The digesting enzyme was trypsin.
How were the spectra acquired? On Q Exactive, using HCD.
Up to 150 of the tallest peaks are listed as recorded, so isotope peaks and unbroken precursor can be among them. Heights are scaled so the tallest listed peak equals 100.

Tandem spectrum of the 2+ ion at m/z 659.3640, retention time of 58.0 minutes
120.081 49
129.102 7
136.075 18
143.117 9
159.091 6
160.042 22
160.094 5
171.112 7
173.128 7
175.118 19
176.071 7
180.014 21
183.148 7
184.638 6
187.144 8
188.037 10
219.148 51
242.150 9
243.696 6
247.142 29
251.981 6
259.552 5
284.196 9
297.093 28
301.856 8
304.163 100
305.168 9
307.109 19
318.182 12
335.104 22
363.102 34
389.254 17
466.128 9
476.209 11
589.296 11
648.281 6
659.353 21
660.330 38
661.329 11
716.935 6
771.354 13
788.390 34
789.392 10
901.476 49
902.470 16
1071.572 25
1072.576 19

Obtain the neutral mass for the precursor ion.
Subtract 1.00728 from the m/z and multiply the result by 2: 1316.713 Da.

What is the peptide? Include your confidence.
{"VFGILQALGDER": "99%"}

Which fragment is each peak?
175.118 [y1], 476.209 [y4], 589.296 [y5], 788.390 [y7], 901.476 [y8], 1071.572 [y10], 247.142 [b2], 304.163 [b3], 771.354 [y7-NH3], 219.148 [a2], 143.117 [internal GI-CO], 171.112 [internal GI], 242.150 [internal LQ], 284.196 [internal GIL], 318.182 [internal FGI], 120.081 [Imm-F], 305.168 [b3 isotope], 789.392 [y7 isotope], 1072.576 [y10 isotope]